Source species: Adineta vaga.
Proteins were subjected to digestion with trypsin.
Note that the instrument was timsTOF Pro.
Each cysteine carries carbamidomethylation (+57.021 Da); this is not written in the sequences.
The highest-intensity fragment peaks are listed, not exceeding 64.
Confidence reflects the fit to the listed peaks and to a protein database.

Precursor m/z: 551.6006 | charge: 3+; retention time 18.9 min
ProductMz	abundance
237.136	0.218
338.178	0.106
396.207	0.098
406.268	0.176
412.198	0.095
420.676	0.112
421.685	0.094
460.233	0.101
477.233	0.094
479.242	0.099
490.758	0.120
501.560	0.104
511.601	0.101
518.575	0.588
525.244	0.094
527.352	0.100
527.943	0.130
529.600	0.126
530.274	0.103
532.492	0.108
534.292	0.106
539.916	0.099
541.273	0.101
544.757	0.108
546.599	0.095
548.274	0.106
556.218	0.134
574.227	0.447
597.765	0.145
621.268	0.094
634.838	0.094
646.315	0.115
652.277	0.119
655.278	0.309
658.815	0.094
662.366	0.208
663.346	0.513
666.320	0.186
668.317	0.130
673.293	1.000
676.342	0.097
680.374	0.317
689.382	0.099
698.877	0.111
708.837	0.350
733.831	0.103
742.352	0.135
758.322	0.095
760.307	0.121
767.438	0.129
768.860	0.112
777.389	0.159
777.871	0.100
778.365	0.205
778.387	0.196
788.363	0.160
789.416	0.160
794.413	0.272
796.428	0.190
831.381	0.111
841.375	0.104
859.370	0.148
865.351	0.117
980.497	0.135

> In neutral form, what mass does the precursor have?
The m/z less the proton mass (1.00728), all multiplied by 3, is 1651.780 Da.

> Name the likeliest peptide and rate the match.
VHTGYDWNQYNKK
Confidence: 99%

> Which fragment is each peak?
- b2, 237.136
- b3, 338.178
- y7^2+, 490.758
- y12^3+, 518.575
- y8^2+, 548.274
- b6-H2O, 655.278
- y5-NH3, 663.346
- b6, 673.293
- y5, 680.374
- y11^2+, 708.837
- y12-NH3^2+, 768.860
- y6-NH3, 777.389
- y6, 794.413
- a7, 831.381
- b7-H2O, 841.375
- b7, 859.370
- y7, 980.497